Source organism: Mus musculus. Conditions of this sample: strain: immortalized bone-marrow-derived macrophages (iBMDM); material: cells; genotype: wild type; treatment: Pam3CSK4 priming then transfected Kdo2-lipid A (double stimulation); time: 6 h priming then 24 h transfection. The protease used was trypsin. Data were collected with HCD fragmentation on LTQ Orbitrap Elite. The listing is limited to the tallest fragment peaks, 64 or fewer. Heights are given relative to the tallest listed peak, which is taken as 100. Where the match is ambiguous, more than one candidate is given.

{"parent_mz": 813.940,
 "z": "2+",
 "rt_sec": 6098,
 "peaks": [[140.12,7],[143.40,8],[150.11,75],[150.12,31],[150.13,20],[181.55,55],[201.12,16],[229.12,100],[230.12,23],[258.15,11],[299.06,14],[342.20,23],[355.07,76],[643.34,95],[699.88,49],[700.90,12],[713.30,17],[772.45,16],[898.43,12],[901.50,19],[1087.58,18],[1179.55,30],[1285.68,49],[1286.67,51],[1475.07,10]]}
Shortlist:
* VELPTWEAEAIIQK (prob. 0.90)
Mods: none
Formula: C75H119N17O23
Protein: Phosphatidylinositol 3,4,5-trisphosphate 5-phosphatase 1 (Inpp5d, Q9ES52)
Protein positions: 595-608
Measured neutral mass: 1625.865 Da
Residues the ladder does not order: V1-E2, P4-T5, A8-K14
Peak assignments: 201.12 a2 | 229.12 b2 | 258.15 y2-NH3 | 342.20 b3 | 643.34 y11 2+ | 699.88 y12 2+ | 772.45 y7 | 901.50 y8 | 1087.58 y9 | 1285.68 y11 | 1286.67 y11 isotope